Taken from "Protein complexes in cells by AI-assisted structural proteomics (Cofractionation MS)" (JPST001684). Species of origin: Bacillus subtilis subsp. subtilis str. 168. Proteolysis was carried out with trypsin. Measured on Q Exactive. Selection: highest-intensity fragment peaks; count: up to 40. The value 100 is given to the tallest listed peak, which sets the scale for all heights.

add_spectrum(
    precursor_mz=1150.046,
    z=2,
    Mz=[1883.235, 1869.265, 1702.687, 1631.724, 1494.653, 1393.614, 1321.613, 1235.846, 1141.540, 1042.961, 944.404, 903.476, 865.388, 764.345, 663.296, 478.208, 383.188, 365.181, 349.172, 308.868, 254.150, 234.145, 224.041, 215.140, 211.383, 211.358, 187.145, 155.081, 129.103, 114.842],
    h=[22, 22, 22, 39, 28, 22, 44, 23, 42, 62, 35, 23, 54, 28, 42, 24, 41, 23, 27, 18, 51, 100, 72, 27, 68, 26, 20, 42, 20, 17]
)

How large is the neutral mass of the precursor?
It is 2298.077 Da, since (m/z − 1.00728) × 2 gives that value.

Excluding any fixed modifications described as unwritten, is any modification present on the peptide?
No reportable modification.

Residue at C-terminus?
K (lysine).

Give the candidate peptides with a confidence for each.
ITPGVEAHTHDYITTGQEDSK (confident)

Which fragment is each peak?
129.10	y1-H2O
155.08	internal-PG
187.15	a2
215.14	b2
234.15	y2
254.15	internal-PGV
349.17	y3
478.21	y4
663.30	y6
764.35	y7
865.39	y8
1042.96	y19++
1141.54	y10
1321.61	b12
1393.61	y12
1494.65	y13
1631.72	y14